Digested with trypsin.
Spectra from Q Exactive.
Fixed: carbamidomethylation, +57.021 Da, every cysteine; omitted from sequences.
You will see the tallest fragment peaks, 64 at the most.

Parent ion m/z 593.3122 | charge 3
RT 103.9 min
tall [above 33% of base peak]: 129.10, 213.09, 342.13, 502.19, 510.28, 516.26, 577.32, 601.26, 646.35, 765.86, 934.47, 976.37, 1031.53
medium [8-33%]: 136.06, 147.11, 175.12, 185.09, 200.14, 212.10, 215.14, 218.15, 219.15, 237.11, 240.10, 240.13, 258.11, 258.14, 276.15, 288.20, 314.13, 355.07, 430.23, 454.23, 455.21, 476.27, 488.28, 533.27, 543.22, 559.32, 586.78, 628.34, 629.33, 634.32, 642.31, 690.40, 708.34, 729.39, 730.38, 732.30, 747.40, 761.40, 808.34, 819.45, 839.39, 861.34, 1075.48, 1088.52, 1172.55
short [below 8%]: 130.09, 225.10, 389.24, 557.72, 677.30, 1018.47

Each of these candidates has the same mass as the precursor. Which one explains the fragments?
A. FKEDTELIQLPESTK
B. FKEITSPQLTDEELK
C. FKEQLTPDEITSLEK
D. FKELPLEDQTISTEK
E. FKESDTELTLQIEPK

Chosen: C (FKEQLTPDEITSLEK). Series b and y, matched ions: 1 for A, 2 for B, 14 for C, 3 for D and 1 for E.

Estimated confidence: 99%
Explained peaks:
y1-H2O 129.10
y1-NH3 130.09
y1 147.11
y2-H2O 258.14
y2 276.15
TPD internal 314.13
PDE internal 342.13
y3 389.24
PDEI internal 455.21
y4 476.27
y9^2+ 516.26
b4 533.27
y5-H2O 559.32
y5 577.32
b5-H2O 628.34
b5-NH3 629.33
b5 646.35
y6 690.40
b6-H2O 729.39
b6-NH3 730.38
b6 747.40
y7 819.45
y8 934.47
y9 1031.53
b9 1088.52